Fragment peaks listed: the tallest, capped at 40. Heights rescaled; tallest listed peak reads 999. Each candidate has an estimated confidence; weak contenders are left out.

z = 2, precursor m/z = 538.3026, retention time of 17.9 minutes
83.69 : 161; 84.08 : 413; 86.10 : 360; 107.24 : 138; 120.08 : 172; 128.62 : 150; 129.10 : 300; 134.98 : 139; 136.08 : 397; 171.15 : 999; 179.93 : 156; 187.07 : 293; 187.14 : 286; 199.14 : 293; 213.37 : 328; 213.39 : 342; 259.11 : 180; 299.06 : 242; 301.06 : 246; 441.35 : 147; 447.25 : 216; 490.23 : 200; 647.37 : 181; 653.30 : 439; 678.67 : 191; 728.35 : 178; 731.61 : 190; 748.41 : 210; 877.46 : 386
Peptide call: VVETTVAQTK, 90%
Modified residues: none
Precursor error: -1.3 ppm
Stretches of unproven order: T5-V6, A7-K10
Assigned peaks:
- a2, 171.15
- imm. K-NH3, 84.08
- y8, 877.46
- y1-H2O, 129.10
- b2, 199.14
- y4, 447.25
- y7, 748.41
- y6, 647.37

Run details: In terms of species, the sample is from Maribacter sp. MAR_2009_72. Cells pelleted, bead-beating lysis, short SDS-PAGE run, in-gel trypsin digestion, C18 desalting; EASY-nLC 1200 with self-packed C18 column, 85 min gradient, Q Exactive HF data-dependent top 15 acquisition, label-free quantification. Sample details: strain: MAR_2009_72 (DSM 29384); material: cells; medium: HaHa_100V with 0.3 g/L casamino acids; treatment: galactose; dose: 2 g/L; time: harvest at OD600 0.25. Peptides were produced with trypsin as the protease. Recorded with HCD fragmentation (instrument: Q Exactive HF).